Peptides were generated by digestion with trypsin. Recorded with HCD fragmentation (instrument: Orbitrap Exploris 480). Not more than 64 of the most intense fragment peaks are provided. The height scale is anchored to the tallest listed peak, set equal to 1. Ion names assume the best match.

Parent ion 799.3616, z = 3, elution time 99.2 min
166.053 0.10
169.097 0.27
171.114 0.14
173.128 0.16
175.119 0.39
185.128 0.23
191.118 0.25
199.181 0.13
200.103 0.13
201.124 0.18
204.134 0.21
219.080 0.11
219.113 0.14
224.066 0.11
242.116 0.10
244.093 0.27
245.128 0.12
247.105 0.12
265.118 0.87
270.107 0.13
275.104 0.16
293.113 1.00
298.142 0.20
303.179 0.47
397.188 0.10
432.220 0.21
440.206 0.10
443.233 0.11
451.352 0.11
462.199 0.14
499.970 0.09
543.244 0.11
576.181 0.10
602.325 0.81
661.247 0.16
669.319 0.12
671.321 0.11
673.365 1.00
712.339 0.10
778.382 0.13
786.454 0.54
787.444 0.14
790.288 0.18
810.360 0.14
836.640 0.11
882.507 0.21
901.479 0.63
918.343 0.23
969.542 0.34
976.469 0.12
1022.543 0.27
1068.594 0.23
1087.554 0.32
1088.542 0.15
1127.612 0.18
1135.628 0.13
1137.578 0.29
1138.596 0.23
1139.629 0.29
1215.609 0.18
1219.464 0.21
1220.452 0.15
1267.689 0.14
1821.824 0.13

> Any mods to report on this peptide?
Yes. The peptide carries the following: oxidation on M8.

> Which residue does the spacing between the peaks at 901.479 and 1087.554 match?
The gap comes to 186.075. The residue that fits is tryptophan (W), residue mass 186.079.

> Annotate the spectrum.
169.097  int PA
171.114  int GL
175.119  y1
185.128  int IA
265.118  a2
275.104  b2-H2O
293.113  b2
298.142  int PAE
303.179  y2
432.220  y3
602.325  y5
661.247  int PAESM[Oxidation]E
673.365  y6
786.454  y7
901.479  y8
1087.554  y9
1215.609  y10

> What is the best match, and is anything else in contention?
EYVPAESM[Oxidation]EEQWDIAGLEQR
Assignment confidence: secure
Could also be: -

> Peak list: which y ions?
y1, y2, y3, y5, y6, y7, y8, y9 and y10.

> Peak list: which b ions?
b2.